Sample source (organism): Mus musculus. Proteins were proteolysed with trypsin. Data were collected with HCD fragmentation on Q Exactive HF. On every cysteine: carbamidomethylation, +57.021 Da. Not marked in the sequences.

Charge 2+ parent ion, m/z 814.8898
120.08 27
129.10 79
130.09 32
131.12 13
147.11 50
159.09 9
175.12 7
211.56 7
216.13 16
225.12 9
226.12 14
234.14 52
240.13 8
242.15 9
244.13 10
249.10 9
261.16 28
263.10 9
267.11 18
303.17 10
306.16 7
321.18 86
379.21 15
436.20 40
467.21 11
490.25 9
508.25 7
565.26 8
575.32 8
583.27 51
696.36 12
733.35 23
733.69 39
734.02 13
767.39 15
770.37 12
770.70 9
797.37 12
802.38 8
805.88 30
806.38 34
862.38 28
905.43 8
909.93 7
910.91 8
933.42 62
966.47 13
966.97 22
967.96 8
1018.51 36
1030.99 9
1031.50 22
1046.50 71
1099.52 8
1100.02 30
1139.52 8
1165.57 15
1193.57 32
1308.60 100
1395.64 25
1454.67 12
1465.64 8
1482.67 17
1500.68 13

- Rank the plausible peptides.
  WFRNEEAIFDSSK, 0.99

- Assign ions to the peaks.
  120.08,F immonium
129.10,y1-H2O
130.09,y1-NH3
147.11,y1
159.09,W immonium
216.13,y2-H2O
234.14,y2
263.10,int FD
303.17,y3-H2O
306.16,a2
321.18,y3
436.20,y4
467.21,b7^2
490.25,b3
565.26,y5-H2O
583.27,y5
696.36,y6
733.35,b5
767.39,y7
805.88,precursor-H2O^2
806.38,precursor-NH3^2
862.38,b6
905.43,a7
933.42,b7
1018.51,a8
1046.50,b8
1139.52,y10
1165.57,a9
1193.57,b9
1308.60,b10
1395.64,b11
1454.67,a12
1465.64,b12-NH3
1482.67,b12

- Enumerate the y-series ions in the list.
  y1, y2, y3, y4, y5, y6, y7 and y10.

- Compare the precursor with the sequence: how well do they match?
  Taking 814.8888 as the calculated m/z, the error equals +1.2 ppm.

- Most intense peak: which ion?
  The signal at m/z 1308.60 is annotated b10: the first 10 residues (WFRNEEAIFD), charge 1+.